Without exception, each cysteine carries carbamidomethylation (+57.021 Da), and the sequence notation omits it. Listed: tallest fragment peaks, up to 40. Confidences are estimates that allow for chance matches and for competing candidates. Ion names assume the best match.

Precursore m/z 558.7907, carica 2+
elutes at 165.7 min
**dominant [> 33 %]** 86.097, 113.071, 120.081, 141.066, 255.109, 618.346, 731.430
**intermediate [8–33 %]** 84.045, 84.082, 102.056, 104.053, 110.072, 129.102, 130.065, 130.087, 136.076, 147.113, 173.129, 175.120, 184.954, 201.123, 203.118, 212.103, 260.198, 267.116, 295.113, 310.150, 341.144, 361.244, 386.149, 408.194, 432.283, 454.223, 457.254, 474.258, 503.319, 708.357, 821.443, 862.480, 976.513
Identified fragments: 84.082 is immonium K-NH3, 86.097 is immonium L/I, 104.053 is immonium M, 113.071 is a1, 129.102 is y1-H2O, 130.087 is y1-NH3, 141.066 is b1, 147.113 is y1, 255.109 is b2, 260.198 is y2, 361.244 is y3, 386.149 is b3, 432.283 is y4, 503.319 is y5, 618.346 is y6, 731.430 is y7, 862.480 is y8, 976.513 is y9
Best match: [Carbamyl]-PNMIDAATLK
Est. probability: 0.99
Chemical formula: C47H81N13O16S
Intensity explained: 64%
Cleavages seen: 9 of 9
Source protein: Fibrinogen gamma chain (FGG, P02679)
Species: Homo sapiens
Measured neutral mass: 1115.567 Da
Stretches of unproven order: none

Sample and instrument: Derived from Homo sapiens. Sample details: material: high-grade serous ovarian tumour tissue; clinical group: high-grade serous ovarian cancer. Peptides were produced with trypsin as the protease. Ion dissociation was performed by HCD.